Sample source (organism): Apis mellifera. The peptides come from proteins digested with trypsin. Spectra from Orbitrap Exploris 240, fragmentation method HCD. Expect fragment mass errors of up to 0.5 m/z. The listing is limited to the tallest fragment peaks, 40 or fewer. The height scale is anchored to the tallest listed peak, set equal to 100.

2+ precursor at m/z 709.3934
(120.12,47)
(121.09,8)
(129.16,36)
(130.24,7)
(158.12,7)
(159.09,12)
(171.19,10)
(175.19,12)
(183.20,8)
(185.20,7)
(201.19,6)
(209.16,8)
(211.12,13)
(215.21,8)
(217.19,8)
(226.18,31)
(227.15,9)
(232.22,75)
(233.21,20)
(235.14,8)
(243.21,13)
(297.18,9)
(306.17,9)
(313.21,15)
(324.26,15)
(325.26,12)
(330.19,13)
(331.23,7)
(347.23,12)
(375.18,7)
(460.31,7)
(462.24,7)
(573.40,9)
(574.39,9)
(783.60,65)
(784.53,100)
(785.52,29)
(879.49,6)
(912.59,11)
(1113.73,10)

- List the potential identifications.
    TGFSNKPILIDGR (0.99)

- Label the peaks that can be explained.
  232.22 → y2+
783.60 → y7+
120.12 → immonium F
330.19 → y3-NH3+
175.19 → y1+
347.23 → y3+
159.09 → b2+
306.17 → b3+
573.40 → y5+
215.21 → y2-NH3+
460.31 → y4+
158.12 → y1-NH3+
375.18 → b4-H2O+